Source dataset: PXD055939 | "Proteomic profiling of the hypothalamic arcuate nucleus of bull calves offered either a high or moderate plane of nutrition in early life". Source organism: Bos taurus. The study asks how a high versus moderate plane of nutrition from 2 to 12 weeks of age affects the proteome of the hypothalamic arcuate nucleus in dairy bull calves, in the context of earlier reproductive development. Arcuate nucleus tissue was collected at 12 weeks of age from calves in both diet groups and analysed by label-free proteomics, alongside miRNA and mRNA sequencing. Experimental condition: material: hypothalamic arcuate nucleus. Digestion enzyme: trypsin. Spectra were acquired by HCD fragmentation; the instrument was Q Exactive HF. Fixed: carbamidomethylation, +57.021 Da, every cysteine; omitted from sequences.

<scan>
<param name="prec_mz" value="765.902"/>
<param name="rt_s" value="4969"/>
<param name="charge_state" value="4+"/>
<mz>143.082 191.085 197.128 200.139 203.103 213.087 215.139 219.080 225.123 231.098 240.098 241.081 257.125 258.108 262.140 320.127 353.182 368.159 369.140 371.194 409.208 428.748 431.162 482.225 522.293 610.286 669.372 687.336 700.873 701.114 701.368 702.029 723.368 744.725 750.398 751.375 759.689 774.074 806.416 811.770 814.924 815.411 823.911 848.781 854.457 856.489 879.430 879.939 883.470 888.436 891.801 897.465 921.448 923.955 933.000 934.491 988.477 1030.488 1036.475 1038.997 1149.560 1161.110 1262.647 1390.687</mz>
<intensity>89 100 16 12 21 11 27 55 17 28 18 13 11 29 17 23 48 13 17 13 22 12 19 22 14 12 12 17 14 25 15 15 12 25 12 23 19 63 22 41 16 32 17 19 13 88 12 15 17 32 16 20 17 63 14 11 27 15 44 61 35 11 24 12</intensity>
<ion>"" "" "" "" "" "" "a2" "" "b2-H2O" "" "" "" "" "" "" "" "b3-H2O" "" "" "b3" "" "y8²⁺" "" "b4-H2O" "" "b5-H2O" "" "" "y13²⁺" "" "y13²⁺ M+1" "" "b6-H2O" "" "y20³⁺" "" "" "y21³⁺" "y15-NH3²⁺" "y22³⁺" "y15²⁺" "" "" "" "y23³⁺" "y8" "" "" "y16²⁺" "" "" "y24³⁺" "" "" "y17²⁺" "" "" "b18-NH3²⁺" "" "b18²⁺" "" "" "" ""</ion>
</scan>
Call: ELQEQLAQQQVHVEMDVAKPDLTAALR 90%
Formula: C131H218N38O44S | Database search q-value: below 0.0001 | From protein: Glial fibrillary acidic protein (GFAP, Q28115) | Location: 206-232 | Species: Bos taurus | Order taken from the database: E1-Q3, V13-E14, M15-A18, P20-R27